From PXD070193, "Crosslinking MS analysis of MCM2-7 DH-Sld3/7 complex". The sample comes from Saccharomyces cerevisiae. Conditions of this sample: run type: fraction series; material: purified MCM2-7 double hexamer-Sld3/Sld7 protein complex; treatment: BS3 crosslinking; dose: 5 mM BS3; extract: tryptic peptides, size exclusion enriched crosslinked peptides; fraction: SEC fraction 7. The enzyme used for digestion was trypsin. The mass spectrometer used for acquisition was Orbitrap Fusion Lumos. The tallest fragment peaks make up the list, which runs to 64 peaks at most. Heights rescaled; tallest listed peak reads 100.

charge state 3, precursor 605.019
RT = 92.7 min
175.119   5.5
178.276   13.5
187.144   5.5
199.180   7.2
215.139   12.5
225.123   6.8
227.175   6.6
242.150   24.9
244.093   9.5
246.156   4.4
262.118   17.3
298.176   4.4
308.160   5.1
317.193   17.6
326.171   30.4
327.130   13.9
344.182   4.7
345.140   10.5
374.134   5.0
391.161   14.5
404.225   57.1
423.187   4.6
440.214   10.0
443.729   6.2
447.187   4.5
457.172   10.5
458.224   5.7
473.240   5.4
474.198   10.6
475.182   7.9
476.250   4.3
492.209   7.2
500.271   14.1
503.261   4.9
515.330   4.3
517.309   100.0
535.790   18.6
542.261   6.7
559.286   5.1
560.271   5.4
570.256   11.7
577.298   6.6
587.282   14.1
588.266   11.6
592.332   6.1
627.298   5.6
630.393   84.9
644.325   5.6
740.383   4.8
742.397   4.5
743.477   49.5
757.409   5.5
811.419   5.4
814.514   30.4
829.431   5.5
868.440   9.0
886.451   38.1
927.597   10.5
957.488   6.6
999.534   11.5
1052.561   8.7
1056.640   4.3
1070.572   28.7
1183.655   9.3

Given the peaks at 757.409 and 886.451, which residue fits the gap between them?
The gap amounts to 129.042; the matching residue is glutamate (E) at residue mass 129.043.

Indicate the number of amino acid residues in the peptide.
A total of 17 residues.

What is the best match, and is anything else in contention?
LQSLSDLELAILISAAR
P(correct): 99%

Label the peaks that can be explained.
175.119 [y1], 199.180 [internal-IL-CO], 225.123 [b2-NH3], 227.175 [internal-IL], 242.150 [b2], 246.156 [y2], 317.193 [y3], 404.225 [y4], 517.309 [y5], 627.298 [b6-NH3], 630.393 [y6], 644.325 [b6], 740.383 [b7-NH3], 743.477 [y7], 757.409 [b7], 814.514 [y8], 868.440 [b8-H2O], 886.451 [b8], 927.597 [y9], 999.534 [b9], 1052.561 [b10-H2O], 1056.640 [y10], 1070.572 [b10], 1183.655 [b11]

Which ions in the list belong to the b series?
b2, b6, b7, b8, b9, b10 and b11.

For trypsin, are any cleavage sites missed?
Missed cleavages: none.

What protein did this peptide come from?
Origin recognition complex subunit 4 (ORC4, P54791), residues 380 to 396.